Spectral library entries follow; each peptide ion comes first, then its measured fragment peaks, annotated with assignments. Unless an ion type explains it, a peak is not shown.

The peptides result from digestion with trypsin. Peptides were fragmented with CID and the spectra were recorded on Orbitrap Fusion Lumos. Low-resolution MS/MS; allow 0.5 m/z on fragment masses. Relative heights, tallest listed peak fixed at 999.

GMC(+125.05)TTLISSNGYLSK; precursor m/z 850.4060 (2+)
347.1;105 y3
518.1;111 b4
567.2;249 y5
619.2;102 b5
681.4;425 y6
714.1;246 b6-18
732.0;278 b6
750.3;266 y7-18
751.2;123 y7-18 iso1
768.1;544 y7
827.3;712 b7-18
841.2;133 parent-18(2+)
855.2;999 y8
932.3;256 b8
968.4;921 y9
1019.2;147 b9
1081.2;256 y10
1182.3;105 y11
1466.7;228 b13
1553.6;197 b14
Certainty: very high, 99%

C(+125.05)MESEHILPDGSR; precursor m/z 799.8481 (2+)
319.2;482 y3
332.1;34 a2
360.0;47 b2
434.1;41 y4
471.0;41 b3-18
489.1;66 b3
531.1;999 y5
576.0;34 b4
626.4;44 y6-18
644.1;923 y6
685.9;44 y12(2+)
687.1;59 b5-18
757.2;436 y7
758.3;49 y7 iso1
790.9;242 parent-18(2+)
842.1;364 b6
894.6;187 y8
927.1;125 a7
937.2;72 b7-18
955.2;905 b7
1023.4;130 y9
1068.3;768 b8
1110.5;126 y10
1111.3;33 y10 iso1
1239.5;42 y11
1280.4;527 b10
Certainty: very high, 99%